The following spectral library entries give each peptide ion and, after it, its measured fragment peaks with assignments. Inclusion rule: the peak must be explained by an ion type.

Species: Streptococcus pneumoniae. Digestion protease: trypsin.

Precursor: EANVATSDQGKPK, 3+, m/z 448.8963
129.102   100 y1-H2O
130.087   16 y1-NH3
173.092   34 a2
183.076   33 b2-H2O
244.165   48 y2
297.119   74 b3-H2O
315.129   18 b3
380.201   24 y7²⁺
396.189   15 b4-H2O
429.281   17 y4
430.726   47 y8²⁺
457.239   23 y9-H2O²⁺
466.244   30 y9²⁺
557.337   26 y5
672.366   36 y6
759.396   60 y7
860.442   22 y8
931.482   31 y9
How sure: 0.99